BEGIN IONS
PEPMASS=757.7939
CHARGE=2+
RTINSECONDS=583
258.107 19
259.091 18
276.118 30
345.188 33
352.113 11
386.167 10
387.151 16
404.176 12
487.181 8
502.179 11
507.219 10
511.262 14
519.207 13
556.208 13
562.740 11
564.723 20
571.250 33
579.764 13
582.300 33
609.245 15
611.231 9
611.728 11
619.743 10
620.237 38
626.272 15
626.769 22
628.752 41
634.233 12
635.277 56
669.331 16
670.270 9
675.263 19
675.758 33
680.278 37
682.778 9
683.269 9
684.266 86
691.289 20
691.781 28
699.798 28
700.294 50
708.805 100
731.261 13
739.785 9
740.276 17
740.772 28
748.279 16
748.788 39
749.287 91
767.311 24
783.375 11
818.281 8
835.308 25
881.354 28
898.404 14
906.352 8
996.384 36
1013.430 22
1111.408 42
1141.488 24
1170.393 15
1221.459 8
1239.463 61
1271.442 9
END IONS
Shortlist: {"SRTPS[+79.9663]ASNDDQQE": "leaning", "SRT[+79.9663]PSASNDDQQE": "doubtful"}
Protein match: Small glutamine-rich tetratricopeptide repeat-containing protein alpha (SGTA, O43765); Protein's organism: Homo sapiens
Explained peaks, taking the likeliest candidate:
parent-H3PO4(2+): 708.805
parent-NH3(2+): 749.287
b(12)(2+): 684.266
b(11): 1239.463
b(12)-H3PO4(2+): 635.277
b(10): 1111.408
parent-H2O(2+): 748.788
b(11)(2+): 620.237
b(6): 680.278
b(9): 996.384
b(12)-NH3(2+): 675.758
b(3): 345.188
b(11)-H3PO4(2+): 571.250
b(6)-H3PO4: 582.300
y(2): 276.118
b(8): 881.354
y(7): 835.308
b(11)-H3PO4: 1141.488
b(7): 767.311
b(10)-H3PO4: 1013.430
y(2)-H2O: 258.107
b(12)-H2O(2+): 675.263
y(2)-NH3: 259.091
y(3)-NH3: 387.151
y(6): 748.279
b(7)-H3PO4: 669.331
y(10): 1170.393
b(5): 609.245
b(5)-H3PO4: 511.262
b(9)-H3PO4: 898.404
b(10)(2+): 556.208
y(4): 519.207
y(6)-NH3: 731.261
y(5): 634.233
y(3): 404.176
b(11)-NH3(2+): 611.728
b(8)-H3PO4: 783.375
y(4)-NH3: 502.179
b(10)-H3PO4(2+): 507.219
y(3)-H2O: 386.167
y(11): 1271.442
b(11)-H2O(2+): 611.231
int DDQQ: 487.181
y(7)-NH3: 818.281
b(11)-H2O: 1221.459
y(8): 906.352

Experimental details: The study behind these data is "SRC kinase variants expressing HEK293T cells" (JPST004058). The material is from Homo sapiens. Sample details: strain: HEK293T; material: cell lysate; extract: TiO2 phosphopeptide enrichment. Proteins were cut into peptides with trypsin.